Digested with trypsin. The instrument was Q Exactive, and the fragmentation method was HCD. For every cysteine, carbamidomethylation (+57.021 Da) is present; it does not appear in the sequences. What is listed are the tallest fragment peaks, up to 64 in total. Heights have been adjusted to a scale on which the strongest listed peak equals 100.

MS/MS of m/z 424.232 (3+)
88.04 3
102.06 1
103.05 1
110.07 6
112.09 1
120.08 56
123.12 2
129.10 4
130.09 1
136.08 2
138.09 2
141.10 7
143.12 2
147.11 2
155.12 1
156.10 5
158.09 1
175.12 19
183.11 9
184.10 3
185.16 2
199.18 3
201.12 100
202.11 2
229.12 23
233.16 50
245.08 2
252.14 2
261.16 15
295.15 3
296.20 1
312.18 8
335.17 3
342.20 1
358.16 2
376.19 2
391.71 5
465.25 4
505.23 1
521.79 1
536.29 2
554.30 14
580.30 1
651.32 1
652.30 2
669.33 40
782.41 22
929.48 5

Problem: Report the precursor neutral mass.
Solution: 1269.674 Da, i.e. (m/z − 1.00728) × 3.

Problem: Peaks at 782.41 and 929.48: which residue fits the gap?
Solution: The spacing comes out at 147.07. That corresponds to phenylalanine (F), residue mass 147.07.

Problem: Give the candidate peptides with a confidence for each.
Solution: DLLFIDEIHR
Reliability: 99%
Could also be: -

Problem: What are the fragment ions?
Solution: 175.12 (y1), 312.18 (y2), 554.30 (y4), 669.33 (y5), 335.17 (y5^2), 782.41 (y6), 391.71 (y6^2), 929.48 (y7), 465.25 (y7^2), 521.79 (y8^2), 229.12 (b2), 342.20 (b3), 158.09 (y1-17), 295.15 (y2-17), 536.29 (y4-18), 651.32 (y5-18), 652.30 (y5-17), 88.04 (a1), 201.12 (a2), 233.16 (internal-LF-28), 245.08 (internal-DE), 261.16 (internal-LF), 358.16 (internal-IDE), 376.19 (internal-FID), 505.23 (internal-FIDE), 102.06 (Imm-E), 110.07 (Imm-H), 112.09 (Imm-R-17), 120.08 (Imm-F)

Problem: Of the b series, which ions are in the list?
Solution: b2 and b3.